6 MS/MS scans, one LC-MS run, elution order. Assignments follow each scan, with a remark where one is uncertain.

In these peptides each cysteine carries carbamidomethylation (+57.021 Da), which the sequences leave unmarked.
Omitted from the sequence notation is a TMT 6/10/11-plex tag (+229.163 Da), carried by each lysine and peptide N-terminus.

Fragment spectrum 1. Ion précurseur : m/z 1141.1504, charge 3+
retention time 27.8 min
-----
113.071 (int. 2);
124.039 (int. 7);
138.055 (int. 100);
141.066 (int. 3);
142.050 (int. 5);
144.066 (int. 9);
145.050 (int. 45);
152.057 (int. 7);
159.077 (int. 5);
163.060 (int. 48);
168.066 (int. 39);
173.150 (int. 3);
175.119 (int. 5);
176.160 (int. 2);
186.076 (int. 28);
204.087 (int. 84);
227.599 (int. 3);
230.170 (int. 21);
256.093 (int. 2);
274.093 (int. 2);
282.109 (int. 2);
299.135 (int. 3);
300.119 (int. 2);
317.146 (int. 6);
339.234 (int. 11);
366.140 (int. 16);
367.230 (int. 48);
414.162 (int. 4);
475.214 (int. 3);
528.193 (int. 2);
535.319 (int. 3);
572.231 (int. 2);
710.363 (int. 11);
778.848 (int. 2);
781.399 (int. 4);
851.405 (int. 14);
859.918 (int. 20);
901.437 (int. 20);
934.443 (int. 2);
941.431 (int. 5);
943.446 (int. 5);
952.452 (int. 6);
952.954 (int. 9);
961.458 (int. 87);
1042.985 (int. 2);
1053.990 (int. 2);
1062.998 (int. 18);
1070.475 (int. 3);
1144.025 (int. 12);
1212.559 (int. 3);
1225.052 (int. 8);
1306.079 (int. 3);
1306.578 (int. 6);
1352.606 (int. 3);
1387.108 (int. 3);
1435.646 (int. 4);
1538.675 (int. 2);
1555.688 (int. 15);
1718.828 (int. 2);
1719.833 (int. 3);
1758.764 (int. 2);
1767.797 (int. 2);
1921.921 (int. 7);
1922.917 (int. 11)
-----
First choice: HPANECAPYQFR, glycosylated (about 1703 Da of glycan, composition uncertain) (90%)
Observed mass: 3420.429 Da
Fragment ions: HexNAc fragment oxonium 138.055 | Y1++ 961.458 | HexNAc oxonium 204.087 | b1 367.230 | HexNAc-2H2O oxonium 168.066 | HexNAc-H2O oxonium 186.076 | whole tag 230.170 | Y0++ 859.918 | Y2++ 1062.998 | HexHexNAc oxonium 366.140 | Y3++ 1144.025 | y5 710.363 | a1 339.234 | Y1 isotope 1922.917 | HexNAc fragment oxonium 144.066 | Y4++ 1225.052 | Y1 1921.921 | Y5++ isotope 1306.578 | y7 941.431 | y1 175.119 | y6 781.399 | Y5++ 1306.079 | y11 1352.606 | y8 1070.475 | Y0 isotope 1719.833 | b3 535.319 | Y0 1718.828 | Hex2HexNAc oxonium 528.193

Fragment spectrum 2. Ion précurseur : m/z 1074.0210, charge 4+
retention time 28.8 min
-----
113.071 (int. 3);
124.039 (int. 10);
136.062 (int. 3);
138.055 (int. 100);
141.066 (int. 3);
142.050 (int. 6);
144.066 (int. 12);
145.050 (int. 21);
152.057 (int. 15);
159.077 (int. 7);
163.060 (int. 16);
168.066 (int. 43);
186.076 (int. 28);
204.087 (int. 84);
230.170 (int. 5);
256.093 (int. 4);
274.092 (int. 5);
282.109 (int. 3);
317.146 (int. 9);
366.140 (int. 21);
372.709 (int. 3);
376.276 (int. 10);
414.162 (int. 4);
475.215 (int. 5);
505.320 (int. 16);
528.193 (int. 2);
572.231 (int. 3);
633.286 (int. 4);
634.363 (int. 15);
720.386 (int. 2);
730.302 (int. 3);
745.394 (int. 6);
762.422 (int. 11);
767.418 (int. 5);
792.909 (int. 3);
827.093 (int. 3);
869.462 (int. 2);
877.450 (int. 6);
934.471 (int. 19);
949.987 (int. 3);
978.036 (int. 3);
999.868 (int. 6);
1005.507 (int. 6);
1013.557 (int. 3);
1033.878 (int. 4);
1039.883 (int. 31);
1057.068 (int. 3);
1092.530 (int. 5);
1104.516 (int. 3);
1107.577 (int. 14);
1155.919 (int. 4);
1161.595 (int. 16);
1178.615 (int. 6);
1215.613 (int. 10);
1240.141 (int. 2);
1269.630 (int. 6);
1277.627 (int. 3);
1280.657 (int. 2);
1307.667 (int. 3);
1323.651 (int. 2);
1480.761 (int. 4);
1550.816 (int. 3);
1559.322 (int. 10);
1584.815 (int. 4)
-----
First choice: DKNGTRAEPPLNASAGDQEEK carrying about 1379 Da of N-glycan of unsettled composition (90%)
Observed mass: 4292.055 Da
Fragment ions: HexNAc fragment oxonium 138.055 | HexNAc oxonium 204.087 | HexNAc-2H2O oxonium 168.066 | Y1+++ 1039.883 | HexNAc-H2O oxonium 186.076 | HexHexNAc oxonium 366.140 | y6 934.471 | y2 505.320 | Y3+++ 1161.595 | y3 634.363 | Y2+++ 1107.577 | HexNAc fragment oxonium 144.066 | y4 762.422 | Y1++ 1559.322 | y1 376.276 | Y4+++ 1215.613 | int GT 159.077 | y4-NH3 745.394 | y7 1005.507 | Y5+++ 1269.630 | y5 877.450 | y8 1092.530 | whole tag 230.170 | y13 1584.815 | int GT-H2O 141.066 | y13++ 792.909 | y10 1277.627 | y4-H2O++ 372.709 | Hex2HexNAc oxonium 528.193

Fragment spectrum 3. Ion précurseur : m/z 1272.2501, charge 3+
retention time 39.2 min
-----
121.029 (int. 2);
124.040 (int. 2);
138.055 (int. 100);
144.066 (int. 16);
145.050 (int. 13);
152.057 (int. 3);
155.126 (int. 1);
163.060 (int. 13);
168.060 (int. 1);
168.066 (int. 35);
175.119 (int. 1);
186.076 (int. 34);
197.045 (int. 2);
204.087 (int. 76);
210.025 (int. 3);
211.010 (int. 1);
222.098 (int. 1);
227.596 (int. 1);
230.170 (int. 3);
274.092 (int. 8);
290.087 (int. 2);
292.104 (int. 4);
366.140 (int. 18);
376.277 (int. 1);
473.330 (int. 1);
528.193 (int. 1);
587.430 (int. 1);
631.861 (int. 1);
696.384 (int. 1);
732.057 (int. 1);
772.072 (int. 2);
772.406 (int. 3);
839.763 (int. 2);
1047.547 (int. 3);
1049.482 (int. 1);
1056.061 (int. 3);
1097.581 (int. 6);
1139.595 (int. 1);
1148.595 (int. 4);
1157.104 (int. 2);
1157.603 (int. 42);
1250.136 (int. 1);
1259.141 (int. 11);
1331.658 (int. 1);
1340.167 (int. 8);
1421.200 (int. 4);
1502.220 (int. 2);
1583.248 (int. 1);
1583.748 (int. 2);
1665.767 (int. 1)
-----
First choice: KENGVFEEISNSSGR, glycosylated (about 1703 Da of glycan, composition uncertain), taking the precursor as the M+1 isotope peak (90%)
Observed mass: 3813.728 Da
Fragment ions: HexNAc fragment oxonium 138.055 | HexNAc oxonium 204.087 | Y1++ 1157.603 | HexNAc-2H2O oxonium 168.066 | HexNAc-H2O oxonium 186.076 | HexHexNAc oxonium 366.140 | HexNAc fragment oxonium 144.066 | Y2++ 1259.141 | Y3++ 1340.167 | Y4++ 1421.200 | whole tag 230.170 | Y0++ 1056.061 | Y1+++ isotope 772.406 | Y2+++ 839.763 | Y5++ 1502.220 | Y1+++ 772.072 | b1 587.430 | b8++ 696.384 | y1 175.119 | b7++ 631.861 | Hex2HexNAc oxonium 528.193

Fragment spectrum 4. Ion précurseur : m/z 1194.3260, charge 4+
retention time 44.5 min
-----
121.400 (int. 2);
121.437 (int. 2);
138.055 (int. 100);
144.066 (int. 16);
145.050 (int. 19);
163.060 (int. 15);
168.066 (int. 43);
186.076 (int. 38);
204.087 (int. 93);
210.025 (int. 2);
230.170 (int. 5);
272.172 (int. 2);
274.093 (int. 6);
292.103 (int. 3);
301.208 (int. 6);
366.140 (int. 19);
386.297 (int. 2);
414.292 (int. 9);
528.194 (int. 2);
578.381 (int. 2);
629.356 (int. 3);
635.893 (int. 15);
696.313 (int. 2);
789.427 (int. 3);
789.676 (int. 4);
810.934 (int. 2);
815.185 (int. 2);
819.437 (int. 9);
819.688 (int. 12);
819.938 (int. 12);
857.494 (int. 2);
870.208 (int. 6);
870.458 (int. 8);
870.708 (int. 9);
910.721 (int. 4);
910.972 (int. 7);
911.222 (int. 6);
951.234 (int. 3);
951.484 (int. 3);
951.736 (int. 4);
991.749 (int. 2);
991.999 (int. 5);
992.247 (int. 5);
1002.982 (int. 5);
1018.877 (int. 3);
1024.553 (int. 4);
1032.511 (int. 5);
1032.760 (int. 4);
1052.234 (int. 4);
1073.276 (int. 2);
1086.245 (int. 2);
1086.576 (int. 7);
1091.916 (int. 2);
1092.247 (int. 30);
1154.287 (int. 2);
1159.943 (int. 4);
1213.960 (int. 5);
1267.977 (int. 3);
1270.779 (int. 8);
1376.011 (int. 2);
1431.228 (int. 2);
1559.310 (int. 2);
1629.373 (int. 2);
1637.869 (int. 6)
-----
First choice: unidentified
Observed mass: 4773.275 Da

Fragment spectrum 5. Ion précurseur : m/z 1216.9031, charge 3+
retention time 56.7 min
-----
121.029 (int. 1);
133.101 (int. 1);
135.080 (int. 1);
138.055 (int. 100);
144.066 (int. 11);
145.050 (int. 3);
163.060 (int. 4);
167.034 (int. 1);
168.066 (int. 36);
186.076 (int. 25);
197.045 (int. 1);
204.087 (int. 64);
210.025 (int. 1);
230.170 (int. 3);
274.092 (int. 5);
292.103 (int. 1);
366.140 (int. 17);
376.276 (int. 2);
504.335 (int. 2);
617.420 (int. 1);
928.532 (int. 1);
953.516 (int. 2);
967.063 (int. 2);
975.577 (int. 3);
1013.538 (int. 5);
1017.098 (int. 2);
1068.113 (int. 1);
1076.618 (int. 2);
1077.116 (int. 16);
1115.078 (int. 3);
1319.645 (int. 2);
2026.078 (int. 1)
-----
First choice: none found
Observed mass: 3647.687 Da

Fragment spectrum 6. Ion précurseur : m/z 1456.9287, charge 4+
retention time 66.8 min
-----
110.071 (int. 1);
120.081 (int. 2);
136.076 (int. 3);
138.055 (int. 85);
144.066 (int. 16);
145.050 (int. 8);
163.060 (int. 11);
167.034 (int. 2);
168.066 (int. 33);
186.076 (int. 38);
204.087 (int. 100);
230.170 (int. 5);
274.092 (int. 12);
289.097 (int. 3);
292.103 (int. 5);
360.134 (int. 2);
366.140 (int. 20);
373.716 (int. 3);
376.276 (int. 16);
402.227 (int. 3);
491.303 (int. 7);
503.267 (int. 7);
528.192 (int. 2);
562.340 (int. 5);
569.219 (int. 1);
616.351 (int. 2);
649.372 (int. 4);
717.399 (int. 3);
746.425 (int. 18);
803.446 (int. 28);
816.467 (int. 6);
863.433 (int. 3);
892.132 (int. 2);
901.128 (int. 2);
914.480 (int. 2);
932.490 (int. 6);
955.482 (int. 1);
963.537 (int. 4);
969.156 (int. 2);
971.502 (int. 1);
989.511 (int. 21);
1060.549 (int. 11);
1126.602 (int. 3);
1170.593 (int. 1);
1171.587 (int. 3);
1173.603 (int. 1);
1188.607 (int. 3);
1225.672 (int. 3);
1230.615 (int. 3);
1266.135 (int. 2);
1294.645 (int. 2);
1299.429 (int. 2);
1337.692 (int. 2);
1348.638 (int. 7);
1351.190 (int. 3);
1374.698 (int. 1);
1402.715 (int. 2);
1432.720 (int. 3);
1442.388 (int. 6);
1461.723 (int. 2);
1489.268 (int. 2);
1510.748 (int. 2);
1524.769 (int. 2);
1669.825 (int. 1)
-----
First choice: GTDLTVFYVNISHLTHNDAGLYICQAGEGPSADK, glycosylated (about 1703 Da of glycan, composition uncertain) (90%)
Observed mass: 5823.686 Da
Fragment ions: HexNAc oxonium 204.087 | HexNAc fragment oxonium 138.055 | HexNAc-H2O oxonium 186.076 | HexNAc-2H2O oxonium 168.066 | y6 803.446 | y8 989.511 | HexHexNAc oxonium 366.140 | y5 746.425 | HexNAc fragment oxonium 144.066 | y1 376.276 | y9 1060.549 | y11 1348.638 | b3 503.267 | y2 491.303 | b6 816.467 | Y1+++ 1442.388 | y7 932.490 | whole tag 230.170 | y3 562.340 | b7 963.537 | y4 649.372 | y5++ 373.716 | b5 717.399 | Imm-Y 136.076 | y6++ 402.227 | b8 1126.602 | int CQ 289.097 | y10 1188.607 | b9 1225.672 | y10-NH3 1171.587 | Imm-F 120.081 | y12 1461.723 | int CQA 360.134 | b4 616.351 | y7-H2O 914.480 | Hex2HexNAc oxonium 528.192 | y8-H2O 971.502 | Imm-H 110.071 | Y0+++ 1374.698 | y10-H2O 1170.593

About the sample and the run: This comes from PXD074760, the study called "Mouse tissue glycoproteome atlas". The biological material was derived from Mus musculus. This study builds a tissue-resolved N-glycoproteome and proteome atlas of adult male and female C57BL/6N mice across 19 tissues to find sex-linked glycosylation differences. For each tissue, digests from five male and five female mice plus a pooled reference were TMT11plex-labelled, then analysed as HILIC-enriched glycopeptide and unenriched peptide fractions. Experimental condition: strain: C57BL/6N; material: small intestine; extract: glycopeptide enriched (ZIC-HILIC); sex: 5 male and 5 female mice plus pooled reference in one TMT set. Digestion enzyme: trypsin. Spectra from Orbitrap Exploris 240, fragmentation method HCD.